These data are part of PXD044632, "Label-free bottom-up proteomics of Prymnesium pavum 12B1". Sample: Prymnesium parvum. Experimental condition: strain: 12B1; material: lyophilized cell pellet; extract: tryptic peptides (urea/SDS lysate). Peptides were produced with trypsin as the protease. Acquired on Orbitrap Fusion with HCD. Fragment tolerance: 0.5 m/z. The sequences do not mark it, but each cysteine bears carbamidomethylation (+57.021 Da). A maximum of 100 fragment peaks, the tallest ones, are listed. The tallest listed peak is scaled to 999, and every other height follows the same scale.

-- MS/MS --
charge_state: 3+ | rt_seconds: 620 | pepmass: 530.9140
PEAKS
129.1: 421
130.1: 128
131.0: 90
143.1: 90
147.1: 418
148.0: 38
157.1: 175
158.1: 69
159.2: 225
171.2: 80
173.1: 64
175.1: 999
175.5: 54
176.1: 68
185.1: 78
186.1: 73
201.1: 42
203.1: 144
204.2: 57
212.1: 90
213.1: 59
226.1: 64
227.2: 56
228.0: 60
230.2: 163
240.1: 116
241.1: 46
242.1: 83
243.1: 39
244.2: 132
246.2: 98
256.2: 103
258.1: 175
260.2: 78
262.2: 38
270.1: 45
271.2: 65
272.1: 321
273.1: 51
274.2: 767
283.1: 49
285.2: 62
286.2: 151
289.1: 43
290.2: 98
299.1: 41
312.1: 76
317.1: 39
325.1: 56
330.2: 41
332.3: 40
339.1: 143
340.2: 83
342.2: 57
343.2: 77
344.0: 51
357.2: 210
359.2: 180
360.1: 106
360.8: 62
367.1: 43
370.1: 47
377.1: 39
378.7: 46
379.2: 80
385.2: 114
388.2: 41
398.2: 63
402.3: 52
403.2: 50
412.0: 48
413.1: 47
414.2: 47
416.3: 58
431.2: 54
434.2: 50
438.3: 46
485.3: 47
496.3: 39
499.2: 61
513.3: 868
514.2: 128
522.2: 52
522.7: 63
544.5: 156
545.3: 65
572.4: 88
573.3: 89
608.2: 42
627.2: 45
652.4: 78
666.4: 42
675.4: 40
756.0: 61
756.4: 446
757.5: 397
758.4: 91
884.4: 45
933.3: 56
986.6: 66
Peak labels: a2 (147.1) | y1-H2O or b2-H2O (157.1) | y1 or b2 (175.1) | y4 2+ or y2-H2O (244.2) | b3-H2O (272.1) | b3 (290.2) | y3 (359.2) | b4 (377.1) | y5 (544.5) | y11 2+ (572.4) | y7 (756.4) | y8 (884.4)
Peptide call: SSDSASATQPDGKPSR
Chance of being right: 0.99
Elemental formula: C62H103N21O28
Intensity explained: 27%
Backbone bonds with an ion: 7 of 15
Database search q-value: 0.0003
Protein: Uncharacterized protein (AB1Y20_016079, A0AB34JW72)
Measured neutral mass: 1589.720 Da
Stretches of unproven order: S1-D3, S6-T8, P10-D11, G12-K13, P14-R16